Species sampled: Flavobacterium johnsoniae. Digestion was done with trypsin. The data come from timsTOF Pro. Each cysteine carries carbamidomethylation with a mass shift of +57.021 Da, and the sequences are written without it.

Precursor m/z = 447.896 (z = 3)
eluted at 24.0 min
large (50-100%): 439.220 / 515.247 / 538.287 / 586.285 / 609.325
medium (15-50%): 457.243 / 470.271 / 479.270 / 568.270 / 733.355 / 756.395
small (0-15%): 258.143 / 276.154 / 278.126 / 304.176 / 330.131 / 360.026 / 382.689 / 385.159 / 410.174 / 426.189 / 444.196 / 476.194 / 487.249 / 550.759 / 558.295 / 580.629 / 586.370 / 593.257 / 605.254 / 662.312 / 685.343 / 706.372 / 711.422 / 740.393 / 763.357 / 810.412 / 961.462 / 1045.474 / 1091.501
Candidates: {"KGEEAAFAVYEK": "99%"}
PTMs: none
Cleavages seen: 6 of 11
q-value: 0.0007
Observed mass: 1340.666 Da
Stretches of unproven order: K1-A5, E11-K12
Matched peaks:
m/z 276.154: y2
m/z 439.220: y3
m/z 538.287: y4
m/z 609.325: y5
m/z 756.395: y6
m/z 515.247: b5
m/z 586.285: b6
m/z 733.355: b7
m/z 258.143: y2-H2O
m/z 810.412: y7-NH3
m/z 568.270: b6-H2O
m/z 487.249: a5
m/z 330.131: int(EEA)